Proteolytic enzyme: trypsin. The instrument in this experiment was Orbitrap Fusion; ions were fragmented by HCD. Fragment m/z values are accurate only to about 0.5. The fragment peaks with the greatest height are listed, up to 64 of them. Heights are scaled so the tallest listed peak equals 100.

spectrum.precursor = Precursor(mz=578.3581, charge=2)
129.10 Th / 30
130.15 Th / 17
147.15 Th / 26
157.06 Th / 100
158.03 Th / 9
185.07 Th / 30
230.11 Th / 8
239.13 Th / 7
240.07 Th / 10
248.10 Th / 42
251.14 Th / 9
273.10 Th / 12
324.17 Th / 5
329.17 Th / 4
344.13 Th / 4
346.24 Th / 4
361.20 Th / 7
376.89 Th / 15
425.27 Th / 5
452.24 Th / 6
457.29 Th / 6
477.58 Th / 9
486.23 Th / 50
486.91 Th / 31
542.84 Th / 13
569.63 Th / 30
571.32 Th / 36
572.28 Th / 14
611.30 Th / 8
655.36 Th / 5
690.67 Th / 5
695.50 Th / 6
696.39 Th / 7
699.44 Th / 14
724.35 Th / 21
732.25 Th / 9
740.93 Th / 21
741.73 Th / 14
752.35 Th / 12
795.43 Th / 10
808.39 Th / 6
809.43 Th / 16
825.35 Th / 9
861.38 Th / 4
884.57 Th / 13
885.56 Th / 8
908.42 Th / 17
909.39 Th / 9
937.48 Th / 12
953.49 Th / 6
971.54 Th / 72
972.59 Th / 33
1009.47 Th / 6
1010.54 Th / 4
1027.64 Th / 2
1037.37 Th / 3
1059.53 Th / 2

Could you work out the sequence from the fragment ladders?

Since the precursor at m/z 578.3581 has charge 2+, its neutral mass is 1154.702 Da.

y series, C-terminal residue first, counted from water plus a proton (19.018):
y1 147.15: +128.13 = K/Q
y2 248.10: +100.95 = T
y3 361.20: +113.10 = L/I
y5 571.32: +210.12 = a gap (could be L/I + P, in either order)
y6 699.44: +128.12 = K/Q
y8 884.57: +185.13 = a gap (could be A + N, or G + K/Q, in either order)
y9 971.54: +86.97 = S
Spacing between the final y ion and MH+: 184.17 = a gap (could be A + L/I, or P + S, in either order)

Reading the b ions from the N-terminus, with a proton (1.007) as the start:
b2 185.07: +184.06 = a gap (could be A + L/I, or P + S, in either order)
b4 329.17: +144.10 = a gap (could be G + S, in either order)
b 795.43: +466.26 = an unresolved gap
b 908.42: +112.99 = L/I
b 1009.47: +101.05 = T
MH+ - H2O - last b ion: 128.23 = K/Q

The complement of y 884.57 lies 57.02 from b 329.17: G
The complement of y 699.44 lies 128.11 from b 329.17: K/Q

Sequence with mass gaps: <gap 184.06>SG(K/Q)(K/Q)<gap 210.12>LT(K/Q). Leu and Ile weigh the same, so both are written L.

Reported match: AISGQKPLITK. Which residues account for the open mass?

184.06 = AI (calculated 184.121)
210.12 = PL (calculated 210.137)
The peptide's calculated mass is 1154.702 Da.

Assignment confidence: 0.99
What each peak is:
y1-H2O: 129.10
y1: 147.15
a2: 157.06
b2: 185.07
y2-H2O: 230.11
y2: 248.10
b4: 329.17
y3-NH3: 344.13
y3: 361.20
y9 2+: 486.23
y10 2+: 542.84
precursor-H2O 2+: 569.63
y5: 571.32
y5 M+1: 572.28
y6: 699.44
b8: 795.43
y7-H2O: 809.43
y8: 884.57
y8 M+1: 885.56
b9: 908.42
b9 M+1: 909.39
y9-H2O: 953.49
y9: 971.54
y9 M+1: 972.59
b10: 1009.47
b10 M+1: 1010.54